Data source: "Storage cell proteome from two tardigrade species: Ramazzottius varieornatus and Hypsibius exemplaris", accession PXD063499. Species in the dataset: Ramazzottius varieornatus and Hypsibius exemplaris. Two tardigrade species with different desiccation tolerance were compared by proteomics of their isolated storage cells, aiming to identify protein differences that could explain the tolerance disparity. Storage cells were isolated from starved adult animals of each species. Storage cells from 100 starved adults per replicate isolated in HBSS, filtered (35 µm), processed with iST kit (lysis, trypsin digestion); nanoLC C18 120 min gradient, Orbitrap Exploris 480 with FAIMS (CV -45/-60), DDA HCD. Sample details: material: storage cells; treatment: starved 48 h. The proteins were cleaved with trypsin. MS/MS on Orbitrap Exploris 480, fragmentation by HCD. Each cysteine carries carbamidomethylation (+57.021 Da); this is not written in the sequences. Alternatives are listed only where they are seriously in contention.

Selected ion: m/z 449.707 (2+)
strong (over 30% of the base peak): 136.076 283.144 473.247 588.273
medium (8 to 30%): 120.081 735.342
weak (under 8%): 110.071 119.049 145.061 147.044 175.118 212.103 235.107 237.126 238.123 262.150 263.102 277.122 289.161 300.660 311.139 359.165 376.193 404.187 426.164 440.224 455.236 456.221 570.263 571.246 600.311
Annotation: 175.12 (y1+) | 262.15 (y2+) | 376.19 (y3+) | 473.25 (y4+) | 237.13 (y4++) | 588.27 (y5+) | 735.34 (y6+) | 311.14 (b2+) | 426.16 (b3+) | 359.17 (y3-NH3+) | 455.24 (y4-H2O+) | 456.22 (y4-NH3+) | 570.26 (y5-H2O+) | 571.25 (y5-NH3+) | 283.14 (a2+) | 212.10 (int PN) | 235.11 (int FD-CO) | 263.10 (int FD) | 120.08 (imm F) | 136.08 (imm Y)
Assignment: YFDPNSR
ID confidence: 99%
Alternative assignments: none close
Chemical formula: C40H55N11O13
Calculated monoisotopic mass: 897.3981 Da
Bond coverage: 6 of 6
Source protein: Homogentisate 1,2-dioxygenase (RvY_02926-1, A0A1D1UPS2)